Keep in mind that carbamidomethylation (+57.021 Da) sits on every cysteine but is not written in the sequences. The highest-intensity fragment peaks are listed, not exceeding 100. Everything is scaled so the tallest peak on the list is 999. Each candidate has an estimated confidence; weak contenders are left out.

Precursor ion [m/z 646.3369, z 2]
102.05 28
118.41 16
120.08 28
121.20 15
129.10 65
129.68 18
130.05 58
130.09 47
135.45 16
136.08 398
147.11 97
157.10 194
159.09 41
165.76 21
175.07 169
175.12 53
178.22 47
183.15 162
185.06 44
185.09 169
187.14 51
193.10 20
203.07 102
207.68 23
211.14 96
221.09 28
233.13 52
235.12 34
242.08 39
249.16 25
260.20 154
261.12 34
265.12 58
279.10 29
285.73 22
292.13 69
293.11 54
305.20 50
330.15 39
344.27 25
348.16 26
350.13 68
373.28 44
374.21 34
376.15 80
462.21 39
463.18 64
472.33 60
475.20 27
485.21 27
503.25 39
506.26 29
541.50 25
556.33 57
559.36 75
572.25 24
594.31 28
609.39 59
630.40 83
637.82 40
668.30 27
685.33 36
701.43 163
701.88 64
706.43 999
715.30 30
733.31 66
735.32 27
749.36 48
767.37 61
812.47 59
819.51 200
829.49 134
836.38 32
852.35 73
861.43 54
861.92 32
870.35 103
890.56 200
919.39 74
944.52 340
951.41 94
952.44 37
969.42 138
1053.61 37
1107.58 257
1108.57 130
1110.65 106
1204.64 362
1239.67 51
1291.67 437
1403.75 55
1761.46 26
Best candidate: SPYDQAAWILK, probability 0.99
PTMs: none
Calculated mass: 1290.6608 Da
Precursor mass error: -1.2 ppm
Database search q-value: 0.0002
Measured neutral mass: 1290.659 Da
Fragment ions:
mz,ion
147.11,y1
260.20,y2
373.28,y3
559.36,y4
630.40,y5
701.43,y6
829.49,y7
944.52,y8
1107.58,y9
1204.64,y10
185.09,b2
348.16,b3
463.18,b4
733.31,b7
919.39,b8
129.10,y1-18
130.09,y1-17
812.47,y7-17
594.31,y10-17^2
330.15,b3-18
715.30,b7-18
157.10,a2
637.82,precursor-17^2
1291.67,precursor
376.15,PYD internal
136.08,Y immonium
159.09,W immonium

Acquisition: Digestion: trypsin. For these measurements the instrument was Orbitrap Fusion Lumos.